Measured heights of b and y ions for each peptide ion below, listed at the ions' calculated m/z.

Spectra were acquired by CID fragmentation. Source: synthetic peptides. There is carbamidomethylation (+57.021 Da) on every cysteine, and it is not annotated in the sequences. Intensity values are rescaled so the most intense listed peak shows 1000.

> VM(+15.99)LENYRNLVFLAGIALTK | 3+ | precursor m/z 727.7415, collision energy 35
- 247.1111, 30 (b2)
- 248.1605, 40 (y2)
- 337.2158, 10 (y7++)
- 360.1952, 30 (b3)
- 361.2445, 100 (y3)
- 393.7578, 20 (y8++)
- 432.2816, 100 (y4)
- 461.7262, 20 (b7++)
- 467.2920, 50 (y9++)
- 489.2378, 30 (b4)
- 518.7477, 70 (b8++)
- 545.3657, 130 (y5)
- 573.3683, 20 (y11++)
- 575.2897, 640 (b9++)
- 602.3872, 1000 (y6)
- 603.2807, 300 (b5)
- 624.8239, 430 (b10++)
- 630.3897, 30 (y12++)
- 673.4243, 640 (y7)
- 698.3581, 390 (b11++)
- 708.4403, 130 (y13++)
- 754.9001, 430 (b12++)
- 766.3440, 20 (b6)
- 786.5084, 290 (y8)
- 789.9719, 30 (y14++)
- 790.4187, 770 (b13++)
- 818.9294, 260 (b14++)
- 846.9934, 90 (y15++)
- 875.4714, 70 (b15++)
- 911.5147, 480 (y16++)
- 922.4451, 40 (b7)
- 933.5768, 880 (y9)
- 968.0568, 670 (y17++)
- 1018.0559, 150 (b18++)
- 1032.6451, 160 (y10)
- 1036.4880, 30 (b8)
- 1041.5745, 40 (y18++)
- 1149.5721, 70 (b9)
- 1248.6405, 80 (b10)
- 1395.7090, 10 (b11)

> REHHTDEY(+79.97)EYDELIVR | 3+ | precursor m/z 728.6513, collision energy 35
- 274.1874, 130 (y2)
- 280.6380, 90 (b4++)
- 286.1510, 140 (b2)
- 315.2027, 20 (y5++)
- 331.1619, 90 (b5++)
- 372.7162, 140 (y6++)
- 387.2714, 210 (y3)
- 388.6754, 230 (b6++)
- 423.2099, 350 (b3)
- 453.1967, 270 (b7++)
- 454.2478, 50 (y7++)
- 500.3555, 460 (y4)
- 518.7691, 30 (y8++)
- 560.2688, 330 (b4)
- 574.7115, 420 (b8++)
- 629.3981, 650 (y5)
- 639.2328, 1000 (b9++)
- 640.2839, 240 (y9++)
- 661.3165, 220 (b5)
- 704.8052, 250 (y10++)
- 720.7645, 550 (b10++)
- 744.4250, 660 (y6)
- 762.3187, 50 (y11++)
- 776.3434, 210 (b6)
- 778.2779, 650 (b11++)
- 812.8425, 100 (y12++)
- 842.7992, 480 (b12++)
- 881.3720, 440 (y13++)
- 899.3412, 370 (b13++)
- 905.3860, 130 (b7)
- 907.4883, 720 (y7)
- 949.9015, 250 (y14++)
- 955.8833, 210 (b14++)
- 1005.4175, 160 (b15++)
- 1014.4227, 60 (y15++)
- 1036.5310, 280 (y8)
- 1148.4156, 130 (b8)
- 1277.4583, 70 (b9)
- 1279.5607, 170 (y9)
- 1408.6031, 140 (y10)
- 1523.6301, 80 (y11)
- 1624.6779, 20 (y12)

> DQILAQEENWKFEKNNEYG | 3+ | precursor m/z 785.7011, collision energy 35
- 239.1026, 20 (y2)
- 244.0928, 110 (b2)
- 357.1768, 140 (b3)
- 470.2609, 80 (b4)
- 541.2980, 60 (b5)
- 564.7697, 50 (y9++)
- 657.8093, 20 (y10++)
- 669.3566, 40 (b6)
- 678.3331, 10 (b11++)
- 714.8307, 60 (y11++)
- 724.3260, 20 (y6)
- 751.8674, 80 (b12++)
- 798.3992, 20 (b7)
- 816.3887, 30 (b13++)
- 843.8734, 130 (y13++)
- 853.3687, 20 (y7)
- 907.9026, 260 (y14++)
- 927.4418, 30 (b8)
- 943.4212, 790 (y15++)
- 1000.4371, 1000 (y8)
- 1041.4847, 40 (b9)
- 1056.5052, 700 (y17++)
- 1059.0004, 420 (b17++)
- 1120.5345, 40 (y18++)
- 1227.5641, 30 (b10)

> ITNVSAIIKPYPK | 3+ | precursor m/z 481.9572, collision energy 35
- 215.1390, 80 (b2)
- 508.8106, 80 (y9++)
- 558.3448, 60 (y10++)
- 615.3663, 1000 (y11++)
- 665.8901, 420 (y12++)